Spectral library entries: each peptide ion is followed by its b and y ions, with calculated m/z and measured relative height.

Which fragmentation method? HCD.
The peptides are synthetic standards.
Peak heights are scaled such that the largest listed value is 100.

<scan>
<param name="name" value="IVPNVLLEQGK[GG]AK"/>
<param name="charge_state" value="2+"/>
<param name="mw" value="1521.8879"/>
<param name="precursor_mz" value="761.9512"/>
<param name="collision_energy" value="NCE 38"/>
<x>147.113 213.160 218.150 424.255 460.288 517.309 645.368 774.410 887.495 1000.579 1099.647 1213.690 1310.743</x>
<RelativeIntensity>37 20 12 42 27 51 28 70 89 100 37 27 22</RelativeIntensity>
<annotation>"y1" "b2" "y2" "b4" "y3" "y4" "y5" "y6" "y7" "y8" "y9" "y10" "y11"</annotation>
</scan>

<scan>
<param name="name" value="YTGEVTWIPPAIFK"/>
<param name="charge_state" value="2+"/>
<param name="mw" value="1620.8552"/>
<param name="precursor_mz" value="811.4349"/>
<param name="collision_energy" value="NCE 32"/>
<x>147.113 265.118 294.181 322.140 407.265 451.182 478.302 550.251 575.355 651.298 672.408 785.492 971.571 1072.619 1171.687 1357.751</x>
<RelativeIntensity>2 9 4 2 2 9 1 2 7 1 100 14 6 12 3 2</RelativeIntensity>
<annotation>"y1" "b2" "y2" "b3" "y3" "b4" "y4" "b5" "y5" "b6" "y6" "y7" "y8" "y9" "y10" "y12"</annotation>
</scan>

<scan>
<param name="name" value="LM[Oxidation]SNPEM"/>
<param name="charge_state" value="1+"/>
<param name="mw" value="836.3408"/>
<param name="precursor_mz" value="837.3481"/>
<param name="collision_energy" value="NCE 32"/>
<x>261.127 279.101 348.159 376.154 462.202 490.197 688.297</x>
<RelativeIntensity>58 6 11 100 19 6 5</RelativeIntensity>
<annotation>"b2" "y2" "b3" "y3" "b4" "y4" "b6"</annotation>
</scan>